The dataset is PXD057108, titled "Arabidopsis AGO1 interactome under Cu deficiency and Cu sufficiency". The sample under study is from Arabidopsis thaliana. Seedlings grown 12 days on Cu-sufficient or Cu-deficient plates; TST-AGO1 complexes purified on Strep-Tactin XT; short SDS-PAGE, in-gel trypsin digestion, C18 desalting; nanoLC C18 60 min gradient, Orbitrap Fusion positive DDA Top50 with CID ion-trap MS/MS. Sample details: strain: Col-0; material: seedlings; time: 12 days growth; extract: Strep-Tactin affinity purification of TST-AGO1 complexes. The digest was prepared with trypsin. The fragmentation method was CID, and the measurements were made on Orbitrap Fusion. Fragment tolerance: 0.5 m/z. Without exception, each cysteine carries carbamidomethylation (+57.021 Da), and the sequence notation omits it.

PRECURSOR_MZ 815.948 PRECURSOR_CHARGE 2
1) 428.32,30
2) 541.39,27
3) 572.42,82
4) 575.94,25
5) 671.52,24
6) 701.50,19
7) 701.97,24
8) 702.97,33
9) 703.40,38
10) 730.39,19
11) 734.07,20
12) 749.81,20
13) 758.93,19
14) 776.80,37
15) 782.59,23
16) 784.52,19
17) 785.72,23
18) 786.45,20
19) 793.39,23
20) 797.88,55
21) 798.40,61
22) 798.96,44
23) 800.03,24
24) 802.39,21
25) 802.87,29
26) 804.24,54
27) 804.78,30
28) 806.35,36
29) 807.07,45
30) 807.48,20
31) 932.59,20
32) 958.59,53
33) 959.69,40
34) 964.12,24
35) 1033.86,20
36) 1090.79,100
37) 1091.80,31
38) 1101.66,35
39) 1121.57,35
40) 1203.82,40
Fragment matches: 572.42 [y6+], 671.52 [y7+], 702.97 [y14++], 730.39 [b7+], 786.45 [y8+], 807.07 [prec-H2O++], 932.59 [a9+], 958.59 [y10+], 959.69 [y10+ M+1], 1121.57 [y11+]
Shortlist:
1. IIIGLYGDDVPAGTAR [probable, 85%]
2. another sequence or form [unlikely, 15%]
Elemental formula: C73H119N19O23 | Calculated mass: 1629.8726 Da | Explained intensity: 28% | Precursor neutral mass: 1629.881 Da